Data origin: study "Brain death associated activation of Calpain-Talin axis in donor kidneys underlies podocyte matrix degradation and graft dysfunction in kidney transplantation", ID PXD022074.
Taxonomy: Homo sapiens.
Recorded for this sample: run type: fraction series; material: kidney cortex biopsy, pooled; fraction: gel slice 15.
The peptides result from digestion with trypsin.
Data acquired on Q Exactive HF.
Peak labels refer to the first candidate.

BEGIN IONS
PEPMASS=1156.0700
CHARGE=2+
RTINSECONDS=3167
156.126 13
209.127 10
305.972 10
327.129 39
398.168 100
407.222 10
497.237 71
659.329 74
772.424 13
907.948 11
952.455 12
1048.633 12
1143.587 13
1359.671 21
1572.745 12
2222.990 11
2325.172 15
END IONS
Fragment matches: 398.168 is b4 | 659.329 is y6 | 497.237 is b5 | 327.129 is b3 | 1359.671 is y13 | 772.424 is y7 | 1143.587 is y11 | 952.455 is b9 | 907.948 is y17 2+
Putative peptide: [Delta:H(2)C(2)]-DGQAVLENVSEGGKELPGC[Carbamidomethyl]LGR
Certainty: 0.40
Lower-ranked matches: anything else (0.60)
Observed mass: 2310.125 Da